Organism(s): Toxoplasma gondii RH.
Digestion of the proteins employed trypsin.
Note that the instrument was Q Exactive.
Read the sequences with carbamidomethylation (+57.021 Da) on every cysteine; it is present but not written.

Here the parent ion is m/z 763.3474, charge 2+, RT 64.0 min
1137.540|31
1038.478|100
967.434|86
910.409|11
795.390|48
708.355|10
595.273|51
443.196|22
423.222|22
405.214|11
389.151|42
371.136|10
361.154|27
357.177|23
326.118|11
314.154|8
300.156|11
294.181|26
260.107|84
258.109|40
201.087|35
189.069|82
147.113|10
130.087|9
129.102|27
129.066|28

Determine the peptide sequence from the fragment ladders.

The precursor is at m/z 763.3474, its charge is 2+, and its neutral mass is 1524.680 Da.

Starting from water plus a proton (19.018), the y series reads from the C-terminus:
y1 147.113: +128.095 = K
y2 294.181: +147.068 = F
y3 423.222: +129.041 = E
y5 595.273: +172.051 = tentatively D + G, order unknown
y6 708.355: +113.082 = L/I
y7 795.390: +87.035 = S
y8 910.409: +115.019 = D
y9 967.434: +57.025 = G
y10 1038.478: +71.044 = A
y11 1137.540: +99.062 = V
Step from the last y ion to MH+: 388.15 = a gap, left open

b ions, from the N-terminus, starting at a proton (1.007):
b2 189.069: +188.062 = tentatively G + M, or S + T, order unknown
b3 260.107: +71.038 = A
b4 389.151: +129.044 = E

These singly charged ions give only part of the sequence: <gap 188.062>AEVAGDSL<gap 172.051>EFK. I and L are not distinguished.

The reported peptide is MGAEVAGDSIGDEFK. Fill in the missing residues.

MG accounts for the 188.062 gap (calc. 188.062).
GD accounts for the 172.051 gap (calc. 172.048).
Calculated mass 1524.677 Da; observed 1524.680 Da.

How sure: 99%
Assigned peaks: 1038.48: y10 | 967.43: y9 | 260.11: b3 | 189.07: b2 | 595.27: y5 | 795.39: y7 | 389.15: b4 | 258.11: internal-GAE | 201.09: internal-AE | 1137.54: y11 | 129.07: internal-GA | 129.10: y1-18 | 361.15: a4 | 294.18: y2 | 357.18: internal-GAEV | 423.22: y3 | 405.21: y3-18 | 910.41: y8 | 300.16: internal-AEV | 147.11: y1 | 371.14: b4-18 | 708.36: y6 | 130.09: y1-17